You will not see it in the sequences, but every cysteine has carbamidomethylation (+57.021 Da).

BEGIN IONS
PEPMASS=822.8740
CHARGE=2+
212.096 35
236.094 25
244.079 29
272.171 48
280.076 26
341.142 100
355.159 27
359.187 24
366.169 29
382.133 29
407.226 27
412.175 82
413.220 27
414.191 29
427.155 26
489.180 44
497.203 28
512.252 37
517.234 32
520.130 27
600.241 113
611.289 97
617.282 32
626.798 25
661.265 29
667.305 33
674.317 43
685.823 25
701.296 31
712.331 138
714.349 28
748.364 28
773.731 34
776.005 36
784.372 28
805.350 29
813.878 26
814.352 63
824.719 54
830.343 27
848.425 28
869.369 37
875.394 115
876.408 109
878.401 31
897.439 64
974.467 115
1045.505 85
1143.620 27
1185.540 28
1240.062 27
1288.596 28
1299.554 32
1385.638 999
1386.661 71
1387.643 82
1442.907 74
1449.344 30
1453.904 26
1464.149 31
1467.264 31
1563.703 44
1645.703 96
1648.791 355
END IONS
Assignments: 611.289 y5+, 712.331 y6+ +T, 875.394 y7+ +Y, 974.467 y8+ +V, 1045.505 y9+ +A, 1288.596 y11+ +NE, 1385.638 y12+ +P, 600.241 b5+, 813.878 precursor-H2O++, 814.352 precursor-NH3++, 341.142 PNE internal, 497.203 YTTM internal, 674.317 PNEAVY internal
Possible peptides:
1. MQPNEAVYTTMMTK [very high]
Mods: none
Backbone bonds with an ion: 7 of 13
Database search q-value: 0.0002
Observed mass: 1643.733 Da
Order not shown by the fragments: M1-Q2, N4-E5, T10-K14

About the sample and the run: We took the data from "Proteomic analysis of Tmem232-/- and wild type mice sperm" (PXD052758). Taxonomy: Mus musculus. Sample conditions: material: sperm from caudal epididymis; time: 8 weeks old; multiplexed genotypes: Tmem232 knockout and wild type. Protease: trypsin. For these measurements the instrument was timsTOF Pro. Fragment m/z values are singly charged equivalents where a charge could be assigned, and as recorded otherwise.